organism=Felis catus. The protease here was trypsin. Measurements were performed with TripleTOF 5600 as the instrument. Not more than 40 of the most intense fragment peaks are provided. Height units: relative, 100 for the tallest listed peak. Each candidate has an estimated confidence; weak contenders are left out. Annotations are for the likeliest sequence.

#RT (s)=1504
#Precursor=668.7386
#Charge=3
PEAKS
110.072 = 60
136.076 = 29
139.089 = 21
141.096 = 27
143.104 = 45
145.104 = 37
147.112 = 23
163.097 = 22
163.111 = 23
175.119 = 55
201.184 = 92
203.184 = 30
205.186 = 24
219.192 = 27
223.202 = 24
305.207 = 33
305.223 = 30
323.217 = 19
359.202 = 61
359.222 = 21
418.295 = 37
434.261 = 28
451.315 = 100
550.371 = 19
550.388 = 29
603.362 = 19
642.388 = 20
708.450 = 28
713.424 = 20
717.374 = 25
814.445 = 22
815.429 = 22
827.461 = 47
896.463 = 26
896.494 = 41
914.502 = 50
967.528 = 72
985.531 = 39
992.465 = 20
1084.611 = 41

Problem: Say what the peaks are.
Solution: y1 (451.315) | y2 (550.388) | y4 (708.450) | b1 (418.295) | b3 (642.388) | b4 (713.424) | b5 (827.461) | b6 (914.502) | b7 (985.531) | b8 (1084.611) | b6-H2O (896.494) | b7-H2O (967.528) | immonium H (110.072)

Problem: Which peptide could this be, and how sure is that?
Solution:
1) [iTRAQ8plex]-LSHANSAVVLSAVK[iTRAQ8plex]	confident

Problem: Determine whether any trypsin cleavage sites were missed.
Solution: Zero missed sites.